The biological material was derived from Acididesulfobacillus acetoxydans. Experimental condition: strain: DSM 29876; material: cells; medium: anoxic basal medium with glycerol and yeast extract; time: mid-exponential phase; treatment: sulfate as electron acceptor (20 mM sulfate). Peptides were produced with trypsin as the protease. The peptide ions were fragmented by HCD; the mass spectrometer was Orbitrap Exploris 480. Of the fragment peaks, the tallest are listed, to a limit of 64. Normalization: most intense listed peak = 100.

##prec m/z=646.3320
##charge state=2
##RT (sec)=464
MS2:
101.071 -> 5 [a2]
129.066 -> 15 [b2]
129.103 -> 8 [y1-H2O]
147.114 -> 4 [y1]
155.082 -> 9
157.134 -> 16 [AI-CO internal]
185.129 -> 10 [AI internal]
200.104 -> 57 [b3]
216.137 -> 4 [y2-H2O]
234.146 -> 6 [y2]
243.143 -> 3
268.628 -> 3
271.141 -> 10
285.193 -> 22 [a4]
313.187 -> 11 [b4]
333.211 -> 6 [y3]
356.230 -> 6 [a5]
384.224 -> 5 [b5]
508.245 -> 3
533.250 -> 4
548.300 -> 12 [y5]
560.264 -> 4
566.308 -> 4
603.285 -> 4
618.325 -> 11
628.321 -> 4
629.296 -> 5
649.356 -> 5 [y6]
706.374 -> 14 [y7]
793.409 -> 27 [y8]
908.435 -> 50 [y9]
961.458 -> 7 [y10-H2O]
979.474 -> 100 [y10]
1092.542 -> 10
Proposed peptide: GAAIADSGTSQVSK, probability 99%
Mods: none | Theoretical neutral mass: 1290.6416 Da | Error: +6.1 ppm | Intensity explained: 84% | Bonds covered: 11 of 13 | From protein: Transcobalamin-like C-terminal domain-containing protein (DEACI_1689, A0A8S0WA99) | Location: 45-58 | Organism: Acididesulfobacillus acetoxydans | Precursor neutral mass: 1290.649 Da